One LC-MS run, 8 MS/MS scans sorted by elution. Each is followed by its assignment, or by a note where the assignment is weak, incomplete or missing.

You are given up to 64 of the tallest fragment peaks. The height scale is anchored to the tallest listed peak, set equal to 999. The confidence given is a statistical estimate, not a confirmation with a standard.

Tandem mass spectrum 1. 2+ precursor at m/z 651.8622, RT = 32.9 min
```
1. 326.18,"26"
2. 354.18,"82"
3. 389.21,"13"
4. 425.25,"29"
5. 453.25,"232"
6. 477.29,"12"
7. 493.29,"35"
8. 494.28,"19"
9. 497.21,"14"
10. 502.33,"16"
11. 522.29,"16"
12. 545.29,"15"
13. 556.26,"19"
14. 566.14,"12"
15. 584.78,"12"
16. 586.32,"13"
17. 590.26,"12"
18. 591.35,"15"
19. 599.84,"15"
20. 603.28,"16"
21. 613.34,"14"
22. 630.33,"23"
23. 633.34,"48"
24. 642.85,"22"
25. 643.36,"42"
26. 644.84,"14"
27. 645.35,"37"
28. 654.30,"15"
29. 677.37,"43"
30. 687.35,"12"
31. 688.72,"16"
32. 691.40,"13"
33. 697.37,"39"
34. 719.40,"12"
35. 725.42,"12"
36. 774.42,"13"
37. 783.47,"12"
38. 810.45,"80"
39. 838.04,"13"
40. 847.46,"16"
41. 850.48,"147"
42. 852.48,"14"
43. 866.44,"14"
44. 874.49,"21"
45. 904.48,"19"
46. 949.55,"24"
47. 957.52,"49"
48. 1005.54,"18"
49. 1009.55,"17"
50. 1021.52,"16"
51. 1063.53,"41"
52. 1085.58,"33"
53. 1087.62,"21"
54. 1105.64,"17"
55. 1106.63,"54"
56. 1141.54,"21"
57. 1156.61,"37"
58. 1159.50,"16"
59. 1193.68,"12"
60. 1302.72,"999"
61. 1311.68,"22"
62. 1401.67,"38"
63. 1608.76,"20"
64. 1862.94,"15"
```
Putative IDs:
- QS(-h2o)GVVPFIFQAK (confidence 0.85)
Assignments:
```
1. 326.18,"26" (a4)
2. 354.18,"82" (b4)
3. 389.21,"13" (unknown)
4. 425.25,"29" (unknown)
5. 453.25,"232" (b5)
6. 477.29,"12" (unknown)
7. 493.29,"35" (unknown)
8. 494.28,"19" (unknown)
9. 497.21,"14" (unknown)
10. 502.33,"16" (unknown)
11. 522.29,"16" (unknown)
12. 545.29,"15" (unknown)
13. 556.26,"19" (unknown)
14. 566.14,"12" (unknown)
15. 584.78,"12" (unknown)
16. 586.32,"13" (unknown)
17. 590.26,"12" (unknown)
18. 591.35,"15" (unknown)
19. 599.84,"15" (unknown)
20. 603.28,"16" (unknown)
21. 613.34,"14" (unknown)
22. 630.33,"23" (unknown)
23. 633.34,"48" (internal PFIFQ)
24. 642.85,"22" (unknown)
25. 643.36,"42" (parent-NH3^2+)
26. 644.84,"14" (unknown)
27. 645.35,"37" (unknown)
28. 654.30,"15" (unknown)
29. 677.37,"43" (unknown)
30. 687.35,"12" (unknown)
31. 688.72,"16" (unknown)
32. 691.40,"13" (unknown)
33. 697.37,"39" (b7)
34. 719.40,"12" (unknown)
35. 725.42,"12" (unknown)
36. 774.42,"13" (unknown)
37. 783.47,"12" (unknown)
38. 810.45,"80" (b8)
39. 838.04,"13" (unknown)
40. 847.46,"16" (unknown)
41. 850.48,"147" (y7)
42. 852.48,"14" (unknown)
43. 866.44,"14" (unknown)
44. 874.49,"21" (unknown)
45. 904.48,"19" (unknown)
46. 949.55,"24" (y8)
47. 957.52,"49" (b9)
48. 1005.54,"18" (unknown)
49. 1009.55,"17" (unknown)
50. 1021.52,"16" (unknown)
51. 1063.53,"41" (unknown)
52. 1085.58,"33" (b10)
53. 1087.62,"21" (unknown)
54. 1105.64,"17" (y10)
55. 1106.63,"54" (unknown)
56. 1141.54,"21" (unknown)
57. 1156.61,"37" (b11)
58. 1159.50,"16" (unknown)
59. 1193.68,"12" (unknown)
60. 1302.72,"999" (parent)
61. 1311.68,"22" (unknown)
62. 1401.67,"38" (unknown)
63. 1608.76,"20" (unknown)
64. 1862.94,"15" (unknown)
```

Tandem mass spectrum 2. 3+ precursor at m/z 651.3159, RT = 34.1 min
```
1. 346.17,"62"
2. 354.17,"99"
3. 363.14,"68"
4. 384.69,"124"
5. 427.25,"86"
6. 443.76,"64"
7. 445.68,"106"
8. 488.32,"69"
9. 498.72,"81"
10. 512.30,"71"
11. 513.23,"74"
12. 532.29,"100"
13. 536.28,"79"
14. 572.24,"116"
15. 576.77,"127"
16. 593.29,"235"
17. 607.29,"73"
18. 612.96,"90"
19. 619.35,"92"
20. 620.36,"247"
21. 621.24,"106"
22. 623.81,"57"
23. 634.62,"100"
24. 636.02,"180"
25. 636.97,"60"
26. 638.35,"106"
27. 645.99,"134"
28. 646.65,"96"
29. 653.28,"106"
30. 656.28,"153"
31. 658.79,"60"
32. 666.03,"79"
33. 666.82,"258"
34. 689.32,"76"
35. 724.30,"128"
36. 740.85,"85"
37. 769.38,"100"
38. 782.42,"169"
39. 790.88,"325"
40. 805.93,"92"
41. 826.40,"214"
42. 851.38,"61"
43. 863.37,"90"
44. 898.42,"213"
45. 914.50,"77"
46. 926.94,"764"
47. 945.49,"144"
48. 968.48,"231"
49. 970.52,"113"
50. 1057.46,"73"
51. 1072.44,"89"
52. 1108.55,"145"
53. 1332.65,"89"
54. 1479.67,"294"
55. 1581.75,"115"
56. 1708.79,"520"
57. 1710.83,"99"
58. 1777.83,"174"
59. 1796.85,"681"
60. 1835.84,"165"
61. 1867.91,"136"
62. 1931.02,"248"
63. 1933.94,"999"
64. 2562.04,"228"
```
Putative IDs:
- VGSGATFSHYYYMILSR (confidence 0.99)
Assignments:
```
1. 346.17,"62" (unknown)
2. 354.17,"99" (b5-H2O)
3. 363.14,"68" (unknown)
4. 384.69,"124" (unknown)
5. 427.25,"86" (unknown)
6. 443.76,"64" (unknown)
7. 445.68,"106" (unknown)
8. 488.32,"69" (y4)
9. 498.72,"81" (unknown)
10. 512.30,"71" (unknown)
11. 513.23,"74" (unknown)
12. 532.29,"100" (unknown)
13. 536.28,"79" (unknown)
14. 572.24,"116" (unknown)
15. 576.77,"127" (unknown)
16. 593.29,"235" (unknown)
17. 607.29,"73" (unknown)
18. 612.96,"90" (unknown)
19. 619.35,"92" (y5)
20. 620.36,"247" (unknown)
21. 621.24,"106" (internal YYYM)
22. 623.81,"57" (unknown)
23. 634.62,"100" (unknown)
24. 636.02,"180" (unknown)
25. 636.97,"60" (unknown)
26. 638.35,"106" (unknown)
27. 645.99,"134" (unknown)
28. 646.65,"96" (unknown)
29. 653.28,"106" (unknown)
30. 656.28,"153" (unknown)
31. 658.79,"60" (unknown)
32. 666.03,"79" (unknown)
33. 666.82,"258" (y10^2+)
34. 689.32,"76" (b8-H2O)
35. 724.30,"128" (unknown)
36. 740.85,"85" (unknown)
37. 769.38,"100" (unknown)
38. 782.42,"169" (y6)
39. 790.88,"325" (y12^2+)
40. 805.93,"92" (unknown)
41. 826.40,"214" (y13^2+)
42. 851.38,"61" (unknown)
43. 863.37,"90" (unknown)
44. 898.42,"213" (y15^2+)
45. 914.50,"77" (unknown)
46. 926.94,"764" (y16^2+)
47. 945.49,"144" (y7)
48. 968.48,"231" (unknown)
49. 970.52,"113" (unknown)
50. 1057.46,"73" (unknown)
51. 1072.44,"89" (unknown)
52. 1108.55,"145" (y8)
53. 1332.65,"89" (y10)
54. 1479.67,"294" (unknown)
55. 1581.75,"115" (unknown)
56. 1708.79,"520" (y14)
57. 1710.83,"99" (unknown)
58. 1777.83,"174" (b16)
59. 1796.85,"681" (unknown)
60. 1835.84,"165" (y16-NH3)
61. 1867.91,"136" (unknown)
62. 1931.02,"248" (unknown)
63. 1933.94,"999" (unknown)
64. 2562.04,"228" (unknown)
```

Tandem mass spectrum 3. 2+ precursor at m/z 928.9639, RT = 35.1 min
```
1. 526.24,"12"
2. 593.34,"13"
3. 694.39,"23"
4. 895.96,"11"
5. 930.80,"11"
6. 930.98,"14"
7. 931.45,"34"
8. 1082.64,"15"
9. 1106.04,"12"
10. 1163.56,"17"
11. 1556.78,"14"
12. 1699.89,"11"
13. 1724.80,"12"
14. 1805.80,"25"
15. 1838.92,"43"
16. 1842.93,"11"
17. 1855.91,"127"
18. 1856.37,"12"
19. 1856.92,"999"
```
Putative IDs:
- (cam)-WGTDEEKFITIFGTR (confidence 0.35)
Assignments:
```
1. 526.24,"12" (unknown)
2. 593.34,"13" (y5)
3. 694.39,"23" (y6)
4. 895.96,"11" (unknown)
5. 930.80,"11" (unknown)
6. 930.98,"14" (unknown)
7. 931.45,"34" (unknown)
8. 1082.64,"15" (y9)
9. 1106.04,"12" (unknown)
10. 1163.56,"17" (unknown)
11. 1556.78,"14" (unknown)
12. 1699.89,"11" (unknown)
13. 1724.80,"12" (unknown)
14. 1805.80,"25" (unknown)
15. 1838.92,"43" (unknown)
16. 1842.93,"11" (unknown)
17. 1855.91,"127" (unknown)
18. 1856.37,"12" (unknown)
19. 1856.92,"999" (parent)
```

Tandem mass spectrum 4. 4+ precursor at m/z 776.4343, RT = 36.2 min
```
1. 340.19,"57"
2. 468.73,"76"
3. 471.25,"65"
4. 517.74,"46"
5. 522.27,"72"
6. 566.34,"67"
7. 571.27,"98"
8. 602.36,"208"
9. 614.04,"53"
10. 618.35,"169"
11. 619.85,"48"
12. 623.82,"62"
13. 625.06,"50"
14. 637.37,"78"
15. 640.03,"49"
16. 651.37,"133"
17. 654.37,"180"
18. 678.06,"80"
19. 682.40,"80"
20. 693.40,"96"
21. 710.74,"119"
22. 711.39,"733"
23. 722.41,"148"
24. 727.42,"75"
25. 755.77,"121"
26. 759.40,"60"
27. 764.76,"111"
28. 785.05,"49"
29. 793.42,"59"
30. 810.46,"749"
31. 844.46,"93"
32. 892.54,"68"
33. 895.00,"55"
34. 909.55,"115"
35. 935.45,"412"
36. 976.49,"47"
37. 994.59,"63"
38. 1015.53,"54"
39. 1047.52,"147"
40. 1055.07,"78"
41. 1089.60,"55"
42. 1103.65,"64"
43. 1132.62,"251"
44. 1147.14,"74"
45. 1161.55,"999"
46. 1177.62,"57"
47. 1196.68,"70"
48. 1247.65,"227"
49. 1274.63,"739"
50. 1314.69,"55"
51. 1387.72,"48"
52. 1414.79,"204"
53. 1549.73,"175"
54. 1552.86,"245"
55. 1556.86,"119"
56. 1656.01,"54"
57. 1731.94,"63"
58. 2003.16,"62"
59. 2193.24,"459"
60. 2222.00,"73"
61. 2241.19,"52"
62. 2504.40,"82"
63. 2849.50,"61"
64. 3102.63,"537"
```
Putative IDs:
- QVRPIVGPFHAVLKLEMN(deam)YVVGGVVSHR (confidence 0.45)
- QVRPIVGPFHAVLKLEMNYVVGGVVSHR via the M+1 peak (confidence 0.30)
Deamidation and a 13C precursor both add about 1 Da.
Assignments under the best match:
```
1. 340.19,"57" (unknown)
2. 468.73,"76" (unknown)
3. 471.25,"65" (unknown)
4. 517.74,"46" (unknown)
5. 522.27,"72" (unknown)
6. 566.34,"67" (b10^2+)
7. 571.27,"98" (unknown)
8. 602.36,"208" (unknown)
9. 614.04,"53" (unknown)
10. 618.35,"169" (unknown)
11. 619.85,"48" (unknown)
12. 623.82,"62" (unknown)
13. 625.06,"50" (unknown)
14. 637.37,"78" (unknown)
15. 640.03,"49" (unknown)
16. 651.37,"133" (b12^2+)
17. 654.37,"180" (y6)
18. 678.06,"80" (unknown)
19. 682.40,"80" (unknown)
20. 693.40,"96" (unknown)
21. 710.74,"119" (unknown)
22. 711.39,"733" (y7)
23. 722.41,"148" (unknown)
24. 727.42,"75" (unknown)
25. 755.77,"121" (unknown)
26. 759.40,"60" (unknown)
27. 764.76,"111" (unknown)
28. 785.05,"49" (unknown)
29. 793.42,"59" (y8-NH3)
30. 810.46,"749" (y8)
31. 844.46,"93" (unknown)
32. 892.54,"68" (unknown)
33. 895.00,"55" (unknown)
34. 909.55,"115" (unknown)
35. 935.45,"412" (unknown)
36. 976.49,"47" (unknown)
37. 994.59,"63" (b9)
38. 1015.53,"54" (unknown)
39. 1047.52,"147" (unknown)
40. 1055.07,"78" (y19^2+)
41. 1089.60,"55" (unknown)
42. 1103.65,"64" (unknown)
43. 1132.62,"251" (unknown)
44. 1147.14,"74" (b20^2+)
45. 1161.55,"999" (unknown)
46. 1177.62,"57" (unknown)
47. 1196.68,"70" (b21^2+)
48. 1247.65,"227" (unknown)
49. 1274.63,"739" (unknown)
50. 1314.69,"55" (unknown)
51. 1387.72,"48" (unknown)
52. 1414.79,"204" (unknown)
53. 1549.73,"175" (unknown)
54. 1552.86,"245" (unknown)
55. 1556.86,"119" (unknown)
56. 1656.01,"54" (b15)
57. 1731.94,"63" (unknown)
58. 2003.16,"62" (unknown)
59. 2193.24,"459" (unknown)
60. 2222.00,"73" (unknown)
61. 2241.19,"52" (unknown)
62. 2504.40,"82" (unknown)
63. 2849.50,"61" (unknown)
64. 3102.63,"537" (unknown)
```

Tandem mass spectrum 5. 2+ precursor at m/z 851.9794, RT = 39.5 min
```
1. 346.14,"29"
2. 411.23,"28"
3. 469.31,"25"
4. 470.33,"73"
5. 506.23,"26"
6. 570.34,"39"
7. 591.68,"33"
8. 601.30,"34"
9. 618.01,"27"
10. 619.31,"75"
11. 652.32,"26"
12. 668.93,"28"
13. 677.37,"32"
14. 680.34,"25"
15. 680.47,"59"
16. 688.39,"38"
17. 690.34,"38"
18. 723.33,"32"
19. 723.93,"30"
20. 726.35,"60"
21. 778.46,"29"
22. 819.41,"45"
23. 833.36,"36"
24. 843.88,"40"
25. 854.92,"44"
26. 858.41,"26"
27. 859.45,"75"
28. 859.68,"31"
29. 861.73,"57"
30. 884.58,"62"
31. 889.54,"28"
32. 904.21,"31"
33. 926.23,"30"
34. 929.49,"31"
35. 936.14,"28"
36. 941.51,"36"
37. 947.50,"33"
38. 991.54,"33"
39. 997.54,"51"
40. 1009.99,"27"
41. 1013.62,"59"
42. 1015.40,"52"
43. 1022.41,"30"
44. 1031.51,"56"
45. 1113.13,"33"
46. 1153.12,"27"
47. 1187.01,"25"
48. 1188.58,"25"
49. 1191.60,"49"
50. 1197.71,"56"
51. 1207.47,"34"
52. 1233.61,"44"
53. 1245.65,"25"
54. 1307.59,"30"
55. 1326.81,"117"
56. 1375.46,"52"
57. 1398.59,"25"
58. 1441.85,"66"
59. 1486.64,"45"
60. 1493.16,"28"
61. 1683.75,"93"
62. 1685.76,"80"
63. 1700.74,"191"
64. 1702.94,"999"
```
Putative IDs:
- FN(deam)DKLAEGFPLPLLK (confidence 0.40)
Assignments:
```
1. 346.14,"29" (unknown)
2. 411.23,"28" (unknown)
3. 469.31,"25" (unknown)
4. 470.33,"73" (y4)
5. 506.23,"26" (b4)
6. 570.34,"39" (unknown)
7. 591.68,"33" (unknown)
8. 601.30,"34" (b5-H2O)
9. 618.01,"27" (unknown)
10. 619.31,"75" (b5)
11. 652.32,"26" (unknown)
12. 668.93,"28" (unknown)
13. 677.37,"32" (unknown)
14. 680.34,"25" (unknown)
15. 680.47,"59" (y6)
16. 688.39,"38" (unknown)
17. 690.34,"38" (b6)
18. 723.33,"32" (unknown)
19. 723.93,"30" (unknown)
20. 726.35,"60" (unknown)
21. 778.46,"29" (unknown)
22. 819.41,"45" (unknown)
23. 833.36,"36" (unknown)
24. 843.88,"40" (unknown)
25. 854.92,"44" (unknown)
26. 858.41,"26" (b8-H2O)
27. 859.45,"75" (unknown)
28. 859.68,"31" (unknown)
29. 861.73,"57" (unknown)
30. 884.58,"62" (unknown)
31. 889.54,"28" (unknown)
32. 904.21,"31" (unknown)
33. 926.23,"30" (unknown)
34. 929.49,"31" (unknown)
35. 936.14,"28" (unknown)
36. 941.51,"36" (unknown)
37. 947.50,"33" (unknown)
38. 991.54,"33" (unknown)
39. 997.54,"51" (unknown)
40. 1009.99,"27" (unknown)
41. 1013.62,"59" (unknown)
42. 1015.40,"52" (unknown)
43. 1022.41,"30" (unknown)
44. 1031.51,"56" (unknown)
45. 1113.13,"33" (unknown)
46. 1153.12,"27" (unknown)
47. 1187.01,"25" (unknown)
48. 1188.58,"25" (unknown)
49. 1191.60,"49" (unknown)
50. 1197.71,"56" (y11)
51. 1207.47,"34" (unknown)
52. 1233.61,"44" (b11)
53. 1245.65,"25" (unknown)
54. 1307.59,"30" (unknown)
55. 1326.81,"117" (unknown)
56. 1375.46,"52" (unknown)
57. 1398.59,"25" (unknown)
58. 1441.85,"66" (unknown)
59. 1486.64,"45" (unknown)
60. 1493.16,"28" (unknown)
61. 1683.75,"93" (unknown)
62. 1685.76,"80" (unknown)
63. 1700.74,"191" (unknown)
64. 1702.94,"999" (parent)
```

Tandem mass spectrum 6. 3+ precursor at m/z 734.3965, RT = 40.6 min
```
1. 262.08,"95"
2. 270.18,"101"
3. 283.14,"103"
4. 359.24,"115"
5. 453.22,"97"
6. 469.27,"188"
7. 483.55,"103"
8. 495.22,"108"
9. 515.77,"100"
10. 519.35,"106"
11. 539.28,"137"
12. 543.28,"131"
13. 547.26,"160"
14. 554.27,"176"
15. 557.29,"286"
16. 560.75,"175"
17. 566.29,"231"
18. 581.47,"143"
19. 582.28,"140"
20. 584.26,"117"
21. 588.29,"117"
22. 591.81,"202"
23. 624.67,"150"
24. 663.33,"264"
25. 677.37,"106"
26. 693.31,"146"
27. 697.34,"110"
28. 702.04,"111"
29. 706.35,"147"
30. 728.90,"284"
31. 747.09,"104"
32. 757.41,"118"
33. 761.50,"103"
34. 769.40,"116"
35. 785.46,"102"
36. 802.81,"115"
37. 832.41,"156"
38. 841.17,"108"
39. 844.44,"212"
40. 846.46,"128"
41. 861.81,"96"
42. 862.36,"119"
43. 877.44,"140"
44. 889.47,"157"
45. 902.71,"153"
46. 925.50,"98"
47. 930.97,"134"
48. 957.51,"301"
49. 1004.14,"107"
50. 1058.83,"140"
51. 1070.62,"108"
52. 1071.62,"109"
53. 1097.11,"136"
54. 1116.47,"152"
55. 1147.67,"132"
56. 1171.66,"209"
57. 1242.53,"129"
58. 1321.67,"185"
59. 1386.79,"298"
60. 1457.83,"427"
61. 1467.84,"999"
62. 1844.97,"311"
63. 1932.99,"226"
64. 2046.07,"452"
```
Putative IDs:
- VGLSGM(ox)AIADVTLLSGFH(cam)ALR (confidence 0.70)
Assignments:
```
1. 262.08,"95" (unknown)
2. 270.18,"101" (b3)
3. 283.14,"103" (unknown)
4. 359.24,"115" (y3)
5. 453.22,"97" (unknown)
6. 469.27,"188" (unknown)
7. 483.55,"103" (unknown)
8. 495.22,"108" (unknown)
9. 515.77,"100" (unknown)
10. 519.35,"106" (unknown)
11. 539.28,"137" (unknown)
12. 543.28,"131" (unknown)
13. 547.26,"160" (unknown)
14. 554.27,"176" (unknown)
15. 557.29,"286" (unknown)
16. 560.75,"175" (unknown)
17. 566.29,"231" (unknown)
18. 581.47,"143" (unknown)
19. 582.28,"140" (unknown)
20. 584.26,"117" (unknown)
21. 588.29,"117" (unknown)
22. 591.81,"202" (unknown)
23. 624.67,"150" (unknown)
24. 663.33,"264" (unknown)
25. 677.37,"106" (unknown)
26. 693.31,"146" (unknown)
27. 697.34,"110" (unknown)
28. 702.04,"111" (unknown)
29. 706.35,"147" (unknown)
30. 728.90,"284" (y13^2+)
31. 747.09,"104" (unknown)
32. 757.41,"118" (y6)
33. 761.50,"103" (unknown)
34. 769.40,"116" (unknown)
35. 785.46,"102" (y14^2+)
36. 802.81,"115" (unknown)
37. 832.41,"156" (unknown)
38. 841.17,"108" (unknown)
39. 844.44,"212" (y7)
40. 846.46,"128" (unknown)
41. 861.81,"96" (unknown)
42. 862.36,"119" (unknown)
43. 877.44,"140" (unknown)
44. 889.47,"157" (unknown)
45. 902.71,"153" (unknown)
46. 925.50,"98" (unknown)
47. 930.97,"134" (unknown)
48. 957.51,"301" (y8)
49. 1004.14,"107" (unknown)
50. 1058.83,"140" (unknown)
51. 1070.62,"108" (y9)
52. 1071.62,"109" (y9 isotope)
53. 1097.11,"136" (unknown)
54. 1116.47,"152" (unknown)
55. 1147.67,"132" (unknown)
56. 1171.66,"209" (y10)
57. 1242.53,"129" (unknown)
58. 1321.67,"185" (unknown)
59. 1386.79,"298" (unknown)
60. 1457.83,"427" (unknown)
61. 1467.84,"999" (unknown)
62. 1844.97,"311" (y17)
63. 1932.99,"226" (unknown)
64. 2046.07,"452" (unknown)
```

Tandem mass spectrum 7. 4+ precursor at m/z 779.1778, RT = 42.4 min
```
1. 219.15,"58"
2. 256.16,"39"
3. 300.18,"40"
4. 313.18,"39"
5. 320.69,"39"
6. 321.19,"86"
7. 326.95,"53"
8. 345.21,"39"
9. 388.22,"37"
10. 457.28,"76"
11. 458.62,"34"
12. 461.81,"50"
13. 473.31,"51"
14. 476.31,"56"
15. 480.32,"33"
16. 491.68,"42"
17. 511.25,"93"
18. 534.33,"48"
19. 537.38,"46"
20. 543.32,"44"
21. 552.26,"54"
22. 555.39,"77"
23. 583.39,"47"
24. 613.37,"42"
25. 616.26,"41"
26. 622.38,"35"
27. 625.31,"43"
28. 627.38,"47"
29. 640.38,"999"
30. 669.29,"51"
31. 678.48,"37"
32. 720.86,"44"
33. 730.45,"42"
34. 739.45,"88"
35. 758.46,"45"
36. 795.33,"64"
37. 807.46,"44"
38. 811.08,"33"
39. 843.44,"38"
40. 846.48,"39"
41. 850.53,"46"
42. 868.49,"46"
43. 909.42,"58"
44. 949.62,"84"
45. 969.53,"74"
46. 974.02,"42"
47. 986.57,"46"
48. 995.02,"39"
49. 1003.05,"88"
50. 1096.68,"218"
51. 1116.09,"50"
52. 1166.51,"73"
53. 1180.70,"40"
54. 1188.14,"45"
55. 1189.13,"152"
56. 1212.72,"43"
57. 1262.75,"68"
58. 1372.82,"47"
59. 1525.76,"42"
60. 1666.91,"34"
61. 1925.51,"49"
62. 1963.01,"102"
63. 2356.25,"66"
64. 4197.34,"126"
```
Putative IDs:
- VLEKLPGLVFLYMEKN(deam)QLEEVPSALPR (confidence 0.65)
- VLEKLPGLVFLYMEKNQ(deam)LEEVPSALPR (confidence 0.20)
The site of the modification is ambiguous.
Assignments under the best match:
```
1. 219.15,"58" (unknown)
2. 256.16,"39" (unknown)
3. 300.18,"40" (unknown)
4. 313.18,"39" (unknown)
5. 320.69,"39" (y6^2+)
6. 321.19,"86" (unknown)
7. 326.95,"53" (unknown)
8. 345.21,"39" (unknown)
9. 388.22,"37" (unknown)
10. 457.28,"76" (unknown)
11. 458.62,"34" (unknown)
12. 461.81,"50" (unknown)
13. 473.31,"51" (unknown)
14. 476.31,"56" (unknown)
15. 480.32,"33" (unknown)
16. 491.68,"42" (unknown)
17. 511.25,"93" (unknown)
18. 534.33,"48" (unknown)
19. 537.38,"46" (unknown)
20. 543.32,"44" (y5)
21. 552.26,"54" (unknown)
22. 555.39,"77" (unknown)
23. 583.39,"47" (b5)
24. 613.37,"42" (unknown)
25. 616.26,"41" (unknown)
26. 622.38,"35" (y6-H2O)
27. 625.31,"43" (unknown)
28. 627.38,"47" (unknown)
29. 640.38,"999" (y6)
30. 669.29,"51" (unknown)
31. 678.48,"37" (unknown)
32. 720.86,"44" (unknown)
33. 730.45,"42" (unknown)
34. 739.45,"88" (y7)
35. 758.46,"45" (unknown)
36. 795.33,"64" (unknown)
37. 807.46,"44" (unknown)
38. 811.08,"33" (unknown)
39. 843.44,"38" (unknown)
40. 846.48,"39" (unknown)
41. 850.53,"46" (b8)
42. 868.49,"46" (y8)
43. 909.42,"58" (unknown)
44. 949.62,"84" (b9)
45. 969.53,"74" (unknown)
46. 974.02,"42" (unknown)
47. 986.57,"46" (unknown)
48. 995.02,"39" (unknown)
49. 1003.05,"88" (unknown)
50. 1096.68,"218" (b10)
51. 1116.09,"50" (unknown)
52. 1166.51,"73" (unknown)
53. 1180.70,"40" (unknown)
54. 1188.14,"45" (b20^2+)
55. 1189.13,"152" (y20^2+)
56. 1212.72,"43" (unknown)
57. 1262.75,"68" (unknown)
58. 1372.82,"47" (b12)
59. 1525.76,"42" (unknown)
60. 1666.91,"34" (unknown)
61. 1925.51,"49" (unknown)
62. 1963.01,"102" (unknown)
63. 2356.25,"66" (unknown)
64. 4197.34,"126" (unknown)
```

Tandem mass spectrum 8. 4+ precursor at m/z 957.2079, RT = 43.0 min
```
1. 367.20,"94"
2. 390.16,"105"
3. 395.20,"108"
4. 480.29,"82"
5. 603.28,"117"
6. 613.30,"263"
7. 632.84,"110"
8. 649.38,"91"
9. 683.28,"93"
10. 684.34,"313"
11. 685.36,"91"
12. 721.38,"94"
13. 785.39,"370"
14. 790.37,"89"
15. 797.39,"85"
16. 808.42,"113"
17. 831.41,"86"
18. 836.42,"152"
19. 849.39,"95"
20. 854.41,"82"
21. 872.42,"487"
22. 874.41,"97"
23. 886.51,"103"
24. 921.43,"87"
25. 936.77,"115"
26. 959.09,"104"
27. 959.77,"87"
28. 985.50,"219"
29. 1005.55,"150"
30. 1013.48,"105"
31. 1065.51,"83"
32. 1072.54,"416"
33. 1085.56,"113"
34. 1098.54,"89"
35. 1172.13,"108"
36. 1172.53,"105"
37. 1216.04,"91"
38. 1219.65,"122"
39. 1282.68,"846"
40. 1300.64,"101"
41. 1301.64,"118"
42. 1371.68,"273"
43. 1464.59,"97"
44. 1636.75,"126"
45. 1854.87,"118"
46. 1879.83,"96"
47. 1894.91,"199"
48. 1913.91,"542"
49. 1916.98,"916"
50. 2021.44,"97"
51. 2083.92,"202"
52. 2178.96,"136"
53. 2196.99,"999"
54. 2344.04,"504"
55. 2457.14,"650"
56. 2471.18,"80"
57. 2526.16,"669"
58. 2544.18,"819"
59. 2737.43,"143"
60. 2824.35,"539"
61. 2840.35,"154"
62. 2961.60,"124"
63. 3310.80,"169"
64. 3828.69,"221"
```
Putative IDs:
- FATTFYQHLADSKNDNDN(deam)IFLSPLSISTAFAM(ox)TK (confidence 0.35)
- FATTFYQHLADSKNDN(deam)DNIFLSPLSISTAFAM(ox)TK (confidence 0.20)
- FATTFYQHLADSKN(deam)DNDNIFLSPLSISTAFAM(ox)TK (confidence 0.20)
- FATTFYQ(deam)HLADSKNDNDNIFLSPLSISTAFAM(ox)TK (confidence 0.05)
The site of the modification is ambiguous.
Assignments under the best match:
```
1. 367.20,"94" (unknown)
2. 390.16,"105" (unknown)
3. 395.20,"108" (y3)
4. 480.29,"82" (unknown)
5. 603.28,"117" (unknown)
6. 613.30,"263" (y5)
7. 632.84,"110" (y12-H2O^2+)
8. 649.38,"91" (unknown)
9. 683.28,"93" (unknown)
10. 684.34,"313" (y6)
11. 685.36,"91" (y13^2+)
12. 721.38,"94" (unknown)
13. 785.39,"370" (y7)
14. 790.37,"89" (unknown)
15. 797.39,"85" (unknown)
16. 808.42,"113" (y8-CH4SO)
17. 831.41,"86" (unknown)
18. 836.42,"152" (unknown)
19. 849.39,"95" (unknown)
20. 854.41,"82" (y8-H2O)
21. 872.42,"487" (y8)
22. 874.41,"97" (unknown)
23. 886.51,"103" (unknown)
24. 921.43,"87" (unknown)
25. 936.77,"115" (unknown)
26. 959.09,"104" (unknown)
27. 959.77,"87" (unknown)
28. 985.50,"219" (y9)
29. 1005.55,"150" (unknown)
30. 1013.48,"105" (unknown)
31. 1065.51,"83" (unknown)
32. 1072.54,"416" (y10)
33. 1085.56,"113" (unknown)
34. 1098.54,"89" (unknown)
35. 1172.13,"108" (unknown)
36. 1172.53,"105" (b20^2+)
37. 1216.04,"91" (unknown)
38. 1219.65,"122" (unknown)
39. 1282.68,"846" (y12)
40. 1300.64,"101" (unknown)
41. 1301.64,"118" (unknown)
42. 1371.68,"273" (unknown)
43. 1464.59,"97" (unknown)
44. 1636.75,"126" (unknown)
45. 1854.87,"118" (unknown)
46. 1879.83,"96" (unknown)
47. 1894.91,"199" (unknown)
48. 1913.91,"542" (unknown)
49. 1916.98,"916" (unknown)
50. 2021.44,"97" (unknown)
51. 2083.92,"202" (b18)
52. 2178.96,"136" (b19-H2O)
53. 2196.99,"999" (b19)
54. 2344.04,"504" (b20)
55. 2457.14,"650" (b21)
56. 2471.18,"80" (unknown)
57. 2526.16,"669" (b22-H2O)
58. 2544.18,"819" (b22)
59. 2737.43,"143" (unknown)
60. 2824.35,"539" (b25-NH3)
61. 2840.35,"154" (unknown)
62. 2961.60,"124" (unknown)
63. 3310.80,"169" (unknown)
64. 3828.69,"221" (unknown)
```

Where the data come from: The sample was obtained from Homo sapiens. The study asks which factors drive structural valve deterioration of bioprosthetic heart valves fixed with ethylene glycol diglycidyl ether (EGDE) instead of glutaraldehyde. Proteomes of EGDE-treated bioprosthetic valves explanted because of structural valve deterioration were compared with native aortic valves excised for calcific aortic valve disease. The proteins underwent trypsin digestion. The data come from maXis.